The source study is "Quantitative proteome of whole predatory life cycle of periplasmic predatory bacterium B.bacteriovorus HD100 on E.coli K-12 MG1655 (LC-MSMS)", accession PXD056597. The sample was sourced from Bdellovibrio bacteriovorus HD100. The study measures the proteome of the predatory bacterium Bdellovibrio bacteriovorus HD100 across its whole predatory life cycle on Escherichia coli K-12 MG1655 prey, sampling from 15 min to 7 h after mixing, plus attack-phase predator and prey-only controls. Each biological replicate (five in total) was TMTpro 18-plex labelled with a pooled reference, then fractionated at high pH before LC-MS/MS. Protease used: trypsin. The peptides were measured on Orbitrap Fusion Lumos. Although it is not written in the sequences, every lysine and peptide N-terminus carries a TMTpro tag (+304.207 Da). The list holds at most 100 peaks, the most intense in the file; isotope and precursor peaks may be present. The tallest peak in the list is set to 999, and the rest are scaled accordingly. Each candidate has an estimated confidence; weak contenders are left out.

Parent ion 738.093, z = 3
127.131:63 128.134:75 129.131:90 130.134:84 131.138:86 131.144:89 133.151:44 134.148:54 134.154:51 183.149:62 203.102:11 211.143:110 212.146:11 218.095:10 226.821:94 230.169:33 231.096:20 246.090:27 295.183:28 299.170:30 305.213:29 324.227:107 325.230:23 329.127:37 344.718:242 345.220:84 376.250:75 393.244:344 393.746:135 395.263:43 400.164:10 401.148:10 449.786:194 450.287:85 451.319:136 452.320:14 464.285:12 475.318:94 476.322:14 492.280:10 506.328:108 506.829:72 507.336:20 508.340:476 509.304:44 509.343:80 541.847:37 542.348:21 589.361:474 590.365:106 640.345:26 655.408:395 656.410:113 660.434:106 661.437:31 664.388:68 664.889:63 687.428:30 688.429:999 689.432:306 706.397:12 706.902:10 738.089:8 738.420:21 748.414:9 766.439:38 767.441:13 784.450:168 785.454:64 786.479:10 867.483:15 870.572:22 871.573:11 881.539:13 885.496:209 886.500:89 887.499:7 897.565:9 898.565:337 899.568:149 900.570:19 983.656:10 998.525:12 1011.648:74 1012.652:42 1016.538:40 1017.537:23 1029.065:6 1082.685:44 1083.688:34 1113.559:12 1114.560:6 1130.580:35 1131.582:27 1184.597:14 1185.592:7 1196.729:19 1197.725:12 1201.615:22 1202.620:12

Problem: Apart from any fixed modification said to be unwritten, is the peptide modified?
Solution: None to report.

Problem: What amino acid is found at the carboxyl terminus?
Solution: K, that is, lysine.

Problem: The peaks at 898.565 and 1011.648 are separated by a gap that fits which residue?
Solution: The difference is 113.083, which corresponds to leucine or isoleucine (L/I), residue mass 113.084.

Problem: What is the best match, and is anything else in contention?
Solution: AVNVPLLANMTEFGK [0.99]

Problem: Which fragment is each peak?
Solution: b4 = 688.429, y2 = 508.340, b3 = 589.361, y3 = 655.408, b6 = 898.565, b4 iso1 = 689.432, y5 = 885.496, y4 = 784.450, b6 iso1 = 899.568, y1 = 451.319, y3 iso1 = 656.410, int. PL = 211.143, int. PLL = 324.227, a4 = 660.434, b3 iso1 = 590.365, b2 = 475.318, reporter = 129.131, reporter = 131.144, y5 iso1 = 886.500, reporter = 131.138, reporter = 130.134, y2 iso1 = 509.343, reporter = 128.134, b1 = 376.250, b7 = 1011.648, y4 iso1 = 785.454, reporter = 127.131, int. PL-28 = 183.149, reporter = 134.148, reporter = 134.154, int. PLLAN = 509.304, b8 = 1082.685, reporter = 133.151, int. PLLA = 395.263, b7 iso1 = 1012.652, y6 = 1016.538, y4-18 = 766.439, y7 = 1130.580, b8 iso1 = 1083.688, a4 iso1 = 661.437, int. LAN = 299.170, intact tag = 305.213, int. NM = 246.090, y7 iso1 = 1131.582, int. PLLANM = 640.345, int. PLL iso1 = 325.230, y6 iso1 = 1017.537, a6 = 870.572, y8 = 1201.615, int. TE = 231.096, b9 = 1196.729, b6 iso2 = 900.570, y5-18 = 867.483, y1 iso1 = 452.320, b2 iso1 = 476.322, y8-17 = 1184.597, y4-18 iso1 = 767.441, b6-17 = 881.539, y7-17 = 1113.559, b9 iso1 = 1197.725, y6-18 = 998.525, y8 iso1 = 1202.620, a6 iso1 = 871.573, int. TE-28 = 203.102, int. PL iso1 = 212.146, a7 = 983.656, int. NM-28 = 218.095, prec^3+ = 738.089, y5 iso2 = 887.499, y8-17 iso1 = 1185.592, y7-17 iso1 = 1114.560

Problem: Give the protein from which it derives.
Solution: Methylisocitrate lyase (Bd2502, Q6MKA5), residues 206 to 220.

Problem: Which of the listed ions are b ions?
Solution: b1, b2, b3, b4, b6, b7, b8 and b9.

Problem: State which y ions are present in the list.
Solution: y1, y2, y3, y4, y5, y6, y7 and y8.